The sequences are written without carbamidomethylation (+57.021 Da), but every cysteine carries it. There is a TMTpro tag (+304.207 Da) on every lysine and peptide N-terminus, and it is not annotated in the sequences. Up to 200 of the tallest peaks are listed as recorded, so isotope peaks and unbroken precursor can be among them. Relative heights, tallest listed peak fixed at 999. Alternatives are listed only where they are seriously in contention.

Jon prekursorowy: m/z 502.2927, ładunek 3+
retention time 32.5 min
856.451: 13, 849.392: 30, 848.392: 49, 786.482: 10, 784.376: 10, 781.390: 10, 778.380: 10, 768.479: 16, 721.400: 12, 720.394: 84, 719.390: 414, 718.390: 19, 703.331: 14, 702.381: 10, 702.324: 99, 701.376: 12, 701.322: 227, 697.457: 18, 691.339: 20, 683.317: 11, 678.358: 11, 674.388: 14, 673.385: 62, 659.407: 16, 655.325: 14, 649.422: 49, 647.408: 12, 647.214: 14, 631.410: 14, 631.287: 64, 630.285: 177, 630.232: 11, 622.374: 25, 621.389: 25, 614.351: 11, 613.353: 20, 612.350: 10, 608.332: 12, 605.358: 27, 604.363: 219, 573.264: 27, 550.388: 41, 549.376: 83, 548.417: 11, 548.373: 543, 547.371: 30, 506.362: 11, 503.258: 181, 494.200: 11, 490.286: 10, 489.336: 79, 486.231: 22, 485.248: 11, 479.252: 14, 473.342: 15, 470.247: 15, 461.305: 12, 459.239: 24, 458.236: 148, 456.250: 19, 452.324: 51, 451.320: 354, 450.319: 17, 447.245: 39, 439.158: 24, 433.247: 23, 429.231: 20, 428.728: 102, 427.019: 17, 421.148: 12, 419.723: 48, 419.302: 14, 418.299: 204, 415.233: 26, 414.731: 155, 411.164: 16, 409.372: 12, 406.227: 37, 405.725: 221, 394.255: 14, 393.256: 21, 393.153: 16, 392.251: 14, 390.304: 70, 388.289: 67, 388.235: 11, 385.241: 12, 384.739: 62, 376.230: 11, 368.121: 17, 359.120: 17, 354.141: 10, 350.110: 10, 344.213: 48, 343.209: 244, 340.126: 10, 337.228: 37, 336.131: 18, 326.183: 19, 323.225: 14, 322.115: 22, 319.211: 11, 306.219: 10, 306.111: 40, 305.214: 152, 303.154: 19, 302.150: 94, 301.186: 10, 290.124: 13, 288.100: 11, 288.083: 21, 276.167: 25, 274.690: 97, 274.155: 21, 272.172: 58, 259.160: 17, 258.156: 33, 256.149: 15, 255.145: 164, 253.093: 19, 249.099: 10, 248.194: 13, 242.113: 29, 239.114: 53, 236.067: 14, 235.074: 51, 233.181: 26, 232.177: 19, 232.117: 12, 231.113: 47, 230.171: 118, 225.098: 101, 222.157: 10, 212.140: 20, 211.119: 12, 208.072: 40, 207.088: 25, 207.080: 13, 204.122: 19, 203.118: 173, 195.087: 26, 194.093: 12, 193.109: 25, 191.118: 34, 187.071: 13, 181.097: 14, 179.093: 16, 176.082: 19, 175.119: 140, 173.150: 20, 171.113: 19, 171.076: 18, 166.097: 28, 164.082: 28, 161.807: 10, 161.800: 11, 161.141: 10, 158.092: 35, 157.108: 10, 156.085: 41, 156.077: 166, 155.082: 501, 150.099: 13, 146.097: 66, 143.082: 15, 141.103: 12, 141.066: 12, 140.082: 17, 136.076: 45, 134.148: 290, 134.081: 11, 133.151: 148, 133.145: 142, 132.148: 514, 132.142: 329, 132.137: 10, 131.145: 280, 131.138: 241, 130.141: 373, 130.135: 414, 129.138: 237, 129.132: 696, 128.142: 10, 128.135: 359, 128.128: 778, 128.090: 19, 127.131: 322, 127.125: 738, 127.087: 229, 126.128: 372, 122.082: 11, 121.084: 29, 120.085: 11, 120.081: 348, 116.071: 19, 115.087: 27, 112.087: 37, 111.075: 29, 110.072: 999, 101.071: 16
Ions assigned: y1+ (451.320); y2+ (548.373); y2++ (274.690); y3+ (649.422); y4+ (786.482); b4+ (719.390); b5+ (856.451); b5++ (428.728); b6++ (479.252); y3-H2O+ (631.410); y4-H2O++ (384.739); b4-H2O+ (701.376); b5-H2O++ (419.723); b6-H2O++ (470.247); immonium H (110.072); whole tag (305.214); tag reporter (126.128); tag reporter (127.125); tag reporter (127.131); tag reporter (128.128); tag reporter (128.135); tag reporter (128.142); tag reporter (129.132); tag reporter (129.138); tag reporter (130.135); tag reporter (130.141); tag reporter (131.138); tag reporter (131.145); tag reporter (132.137); tag reporter (132.142); tag reporter (132.148); tag reporter (133.145); tag reporter (133.151); tag reporter (134.148); immonium H iso1 (111.075); whole tag iso1 (306.219); y4-H2O++ iso1 (385.241); b5++ iso1 (429.231); y1+ iso1 (452.324); y2+ iso1 (549.376); b4-H2O+ iso1 (702.381); b4+ iso1 (720.394); b4+ iso2 (721.400)
Sequence: VDEAHTPK
ID confidence: 0.80
Next best: none in contention

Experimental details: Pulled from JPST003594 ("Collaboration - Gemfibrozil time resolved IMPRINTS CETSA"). Sample species: Homo sapiens. The sample: strain: PC3; fraction: 7. Digestion was done with trypsin. Instrument: Q Exactive, HCD.